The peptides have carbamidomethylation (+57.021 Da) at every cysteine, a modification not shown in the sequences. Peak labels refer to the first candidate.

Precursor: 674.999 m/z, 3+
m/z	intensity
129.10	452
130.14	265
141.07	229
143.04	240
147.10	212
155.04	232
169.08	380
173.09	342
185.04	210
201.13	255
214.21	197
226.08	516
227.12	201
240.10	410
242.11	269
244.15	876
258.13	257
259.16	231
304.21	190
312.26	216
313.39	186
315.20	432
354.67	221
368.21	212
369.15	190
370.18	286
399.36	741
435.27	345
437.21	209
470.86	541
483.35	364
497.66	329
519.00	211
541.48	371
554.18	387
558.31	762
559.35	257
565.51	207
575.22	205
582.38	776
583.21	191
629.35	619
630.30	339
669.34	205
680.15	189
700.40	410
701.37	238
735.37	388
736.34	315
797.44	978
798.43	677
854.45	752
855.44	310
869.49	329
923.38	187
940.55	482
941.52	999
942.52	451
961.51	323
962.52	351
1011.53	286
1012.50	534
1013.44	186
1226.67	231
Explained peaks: y1 +K (147.10), y2 +P (244.15), y3 +A (315.20), y6 +GGE (558.31), y7 +A (629.35), y8 +A (700.40), y9 +P (797.44), y9++ (399.36), y10 +G (854.45), y11 +S (941.52), y12 +A (1012.50), b6 (669.34), b8 +EA (869.49), b8++ (435.27), b9 +A (940.55), b9++ (470.86), b10 +A (1011.53), b13 +ASG (1226.67), y1-H2O (129.10), b2 or y2-H2O (226.08), b9-NH3 or y11-H2O (923.38), y6 isotope (559.35), y7 isotope (630.30), y8 isotope (701.37), y10 isotope (855.44), y11 isotope (942.52), y12 isotope (1013.44)
Peptide: PKDAEQEAAAASGPAAGGEAPK, 99%
Formula: C84H135N25O33
Monoisotopic mass: 2021.9654 Da
Matched intensity: 54%
Backbone bonds with an ion: 13 of 21
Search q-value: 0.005
Source protein: Brain abundant membrane attached signal protein 1 (BASP1, A0A8D0PSH7)
Organism: Sus scrofa
Observed mass: 2021.975 Da
Specificity: one end was not made by the enzyme
Residues the ladder does not order: P1-Q6, E7-A8, G17-E19

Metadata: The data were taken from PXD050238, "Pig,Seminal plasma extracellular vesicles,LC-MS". Source organism: Sus scrofa domesticus. Sample details: strain: Yorkshire; material: seminal plasma extracellular vesicles; extract: ultracentrifugation-isolated vesicles, urea lysis, FASP trypsin digest. Digested with trypsin. Instrument: Orbitrap Fusion, HCD. MS2 resolution: low (0.5 m/z tolerance).